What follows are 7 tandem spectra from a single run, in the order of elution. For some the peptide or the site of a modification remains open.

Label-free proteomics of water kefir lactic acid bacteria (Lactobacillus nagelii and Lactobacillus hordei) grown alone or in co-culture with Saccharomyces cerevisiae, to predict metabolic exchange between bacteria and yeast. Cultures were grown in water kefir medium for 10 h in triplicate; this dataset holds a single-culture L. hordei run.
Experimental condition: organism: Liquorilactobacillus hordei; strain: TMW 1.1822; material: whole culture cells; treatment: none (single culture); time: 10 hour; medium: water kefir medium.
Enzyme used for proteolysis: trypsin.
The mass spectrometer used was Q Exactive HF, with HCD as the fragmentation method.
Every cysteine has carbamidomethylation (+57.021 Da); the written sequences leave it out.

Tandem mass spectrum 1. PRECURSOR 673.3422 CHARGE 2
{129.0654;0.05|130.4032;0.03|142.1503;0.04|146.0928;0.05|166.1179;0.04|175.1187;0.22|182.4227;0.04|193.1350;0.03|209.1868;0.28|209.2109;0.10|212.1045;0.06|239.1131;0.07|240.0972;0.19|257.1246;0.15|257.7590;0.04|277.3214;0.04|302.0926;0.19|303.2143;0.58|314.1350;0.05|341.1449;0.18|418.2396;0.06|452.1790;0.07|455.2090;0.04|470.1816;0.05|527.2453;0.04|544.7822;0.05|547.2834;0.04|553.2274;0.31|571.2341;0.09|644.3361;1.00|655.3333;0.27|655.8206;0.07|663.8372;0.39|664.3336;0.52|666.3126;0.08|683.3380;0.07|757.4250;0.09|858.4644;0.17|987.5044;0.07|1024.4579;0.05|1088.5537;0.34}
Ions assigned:
- 175.1187: y1 +R
- 303.2143: y2 +K
- 418.2396: y3 +D
- 547.2834: y4 +E
- 644.3361: y5 +P
- 757.4250: y6 +I
- 858.4644: y7 +T
- 987.5044: y8 +E
- 1088.5537: y9 +T
- 544.7822: y9^2
- 257.1246: b2 +QQ
- 239.1131: b2-H2O
- 240.0972: b2-NH3
- 341.1449: b3-NH3
- 470.1816: b4-NH3
- 571.2341: b5-NH3
- 683.3380: b6-H2O
- 1024.4579: b9-H2O
- 663.8372: p-H2O^2
- 664.3336: p-NH3^2
Putative peptide: QQTETIPEDKR picked at isotope +1 (99%)
Theoretical neutral mass: 1343.6681 Da
Share of listed intensity explained: 70%
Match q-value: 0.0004
Source protein: ABC transporter ATP-binding protein (BSQ49_06340, A0A3Q8CXK8)
Residues whose order the peaks leave open: none

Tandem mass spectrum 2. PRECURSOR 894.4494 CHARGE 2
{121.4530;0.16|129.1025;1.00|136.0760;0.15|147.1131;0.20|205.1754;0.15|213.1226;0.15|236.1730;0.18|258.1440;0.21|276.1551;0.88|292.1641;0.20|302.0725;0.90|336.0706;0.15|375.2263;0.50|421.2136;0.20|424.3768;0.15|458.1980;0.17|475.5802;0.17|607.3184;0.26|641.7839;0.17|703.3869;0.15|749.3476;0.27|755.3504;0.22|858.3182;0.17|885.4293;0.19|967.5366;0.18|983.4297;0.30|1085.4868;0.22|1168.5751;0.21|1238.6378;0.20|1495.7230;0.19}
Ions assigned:
- 147.1131: y1 +K
- 276.1551: y2 +E
- 375.2263: y3 +V
- 703.3869: y6 +NTL
- 1238.6378: y11
- 1495.7230: y13 +EQ
- 292.1641: b2 +KY
- 421.2136: b3 +E
- 749.3476: b6 +QAE
- 983.4297: b8 +AY
- 129.1025: y1-H2O
- 258.1440: y2-H2O
- 641.7839: b11-NH3^2
- 885.4293: p-NH3^2
- 136.0760: imm. Y
Putative peptide: KYEQAEAYTNTLVEK picked at isotope +1 (99%)
Theoretical neutral mass: 1785.8785 Da
Share of listed intensity explained: 59%
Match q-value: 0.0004
Source protein: Aldehyde-alcohol dehydrogenase (BSQ49_09535, A0A3Q8CY04)
Residues whose order the peaks leave open: K1-Y2, A5-E6, A7-Y8, N10-L12

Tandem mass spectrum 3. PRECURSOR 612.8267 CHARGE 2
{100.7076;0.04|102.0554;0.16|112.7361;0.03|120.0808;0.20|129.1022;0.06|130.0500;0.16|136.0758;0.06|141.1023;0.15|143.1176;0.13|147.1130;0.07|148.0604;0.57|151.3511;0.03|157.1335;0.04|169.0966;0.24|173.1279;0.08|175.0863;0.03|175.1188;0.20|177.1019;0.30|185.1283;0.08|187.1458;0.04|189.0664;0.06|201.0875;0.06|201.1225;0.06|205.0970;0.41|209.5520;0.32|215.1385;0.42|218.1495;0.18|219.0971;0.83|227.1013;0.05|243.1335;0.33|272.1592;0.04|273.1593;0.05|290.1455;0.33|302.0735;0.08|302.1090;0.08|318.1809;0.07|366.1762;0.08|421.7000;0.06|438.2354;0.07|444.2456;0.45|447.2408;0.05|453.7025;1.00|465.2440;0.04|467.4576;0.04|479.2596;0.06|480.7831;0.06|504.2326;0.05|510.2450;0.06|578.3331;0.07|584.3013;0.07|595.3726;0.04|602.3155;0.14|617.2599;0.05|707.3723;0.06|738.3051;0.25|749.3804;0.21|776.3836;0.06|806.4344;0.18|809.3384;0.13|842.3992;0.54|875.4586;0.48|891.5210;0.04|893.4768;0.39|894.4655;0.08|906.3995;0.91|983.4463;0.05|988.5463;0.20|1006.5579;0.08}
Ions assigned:
- 148.0604: y1 +E
- 219.0971: y2 +A
- 366.1762: b3 +IN[Deamidated]H
- 479.2596: b4 +L
- 578.3331: b5 +V
- 707.3723: b6 +E
- 806.4344: b7 +V
- 893.4768: b8 +S
- 447.2408: b8^2
- 1006.5579: b9 +I
- 130.0500: y1-H2O
- 201.0875: y2-H2O
- 875.4586: b8-H2O
- 438.2354: b8-H2O^2
- 988.5463: b9-H2O
- 201.1225: a2
- 272.1592: internal-SIA
- 465.2440: internal-N[Deamidated]HLV
- 102.0554: imm. E
Putative peptide: IN[Deamidated]HLVEVSIAE (95%)
Theoretical neutral mass: 1223.6398 Da
Share of listed intensity explained: 30%
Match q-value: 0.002
Source protein: Large ribosomal subunit protein uL30 (rpmD, A0A3Q8CC62)
Residues whose order the peaks leave open: I1-H3

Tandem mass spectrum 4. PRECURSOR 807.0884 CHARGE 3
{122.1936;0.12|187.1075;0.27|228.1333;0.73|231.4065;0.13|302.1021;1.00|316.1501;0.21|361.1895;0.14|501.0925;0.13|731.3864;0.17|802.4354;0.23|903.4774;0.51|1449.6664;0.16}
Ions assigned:
- 731.3864: y7
- 802.4354: y8 +A
- 903.4774: y9 +T
- 187.1075: b2 +SV
- 316.1501: b3 +E
- 361.1895: internal-MTK
Putative peptide: SVEIDGVMTKENLVTAPEGTSLK picked at isotope +1 (60%); or other (40%)

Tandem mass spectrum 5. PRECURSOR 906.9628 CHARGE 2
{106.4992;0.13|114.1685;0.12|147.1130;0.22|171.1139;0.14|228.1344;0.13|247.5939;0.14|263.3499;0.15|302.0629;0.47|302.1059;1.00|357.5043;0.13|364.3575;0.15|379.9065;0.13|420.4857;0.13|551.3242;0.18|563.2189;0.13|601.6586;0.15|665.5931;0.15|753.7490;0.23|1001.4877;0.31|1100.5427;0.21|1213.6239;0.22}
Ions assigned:
- 147.1130: y1 +K
- 551.3242: y5
- 1001.4877: y9
- 1100.5427: y10 +V
- 1213.6239: y11 +L
- 228.1344: b2 +IN
Putative peptide: INNQELVESAYTVFGK picked at isotope +1 (90%)
Theoretical neutral mass: 1810.9101 Da
Share of listed intensity explained: 27%
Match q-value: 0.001
Source protein: TlyA family rRNA (Cytidine-2'-O)-methyltransferase (BSQ49_06810, A0A3Q8C9L6)
Residues whose order the peaks leave open: I1-N2, N3-E5, E8-Y11, T12-G15

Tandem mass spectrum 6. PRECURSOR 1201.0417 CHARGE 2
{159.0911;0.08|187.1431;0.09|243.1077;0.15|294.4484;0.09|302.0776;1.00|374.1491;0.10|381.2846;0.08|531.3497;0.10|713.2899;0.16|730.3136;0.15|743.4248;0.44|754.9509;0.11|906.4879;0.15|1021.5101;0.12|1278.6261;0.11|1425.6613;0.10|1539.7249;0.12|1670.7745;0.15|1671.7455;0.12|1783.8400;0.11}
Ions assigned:
- 531.3497: y5
- 743.4248: y7 +PD
- 906.4879: y8 +Y
- 1021.5101: y9 +D
- 1278.6261: y11 +EQ
- 1425.6613: y12 +F
- 1539.7249: y13 +N
- 1670.7745: y14 +M
- 1783.8400: y15 +I
- 243.1077: b3 +GAN
- 374.1491: b4 +M
- 730.3136: b7 +ENI
- 713.2899: b7-NH3
Putative peptide: GANMENIMNFEQDYPDATLVK picked at isotope +1 (95%)
Theoretical neutral mass: 2399.0773 Da
Share of listed intensity explained: 56%
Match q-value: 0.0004
Source protein: ATP-dependent DNA helicase (BSQ49_01895, A0A3Q8CAJ6)
Residues whose order the peaks leave open: G1-N3, E5-N6, E11-Q12, P15-D16, A17-K21

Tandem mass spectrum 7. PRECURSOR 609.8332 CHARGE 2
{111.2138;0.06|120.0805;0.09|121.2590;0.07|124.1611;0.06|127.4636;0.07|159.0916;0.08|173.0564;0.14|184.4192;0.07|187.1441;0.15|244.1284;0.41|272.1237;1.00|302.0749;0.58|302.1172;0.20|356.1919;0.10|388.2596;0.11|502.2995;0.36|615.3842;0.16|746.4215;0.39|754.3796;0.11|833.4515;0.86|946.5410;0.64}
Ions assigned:
- 388.2596: y3 +QLK
- 502.2995: y4 +N
- 615.3842: y5 +I
- 746.4215: y6 +M
- 833.4515: y7 +S
- 946.5410: y8 +L
- 173.0564: b2 +DG
- 272.1237: b3 +V
- 244.1284: a3
- 356.1919: internal-INQ
Putative peptide: DGVLSMINQLK picked at isotope +1 (99%)
Theoretical neutral mass: 1216.6486 Da
Share of listed intensity explained: 73%
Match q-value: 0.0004
Source protein: Glycosyl transferase family 2 (BSQ49_10750, A0A3S6QRD3)
Residues whose order the peaks leave open: D1-G2, Q9-K11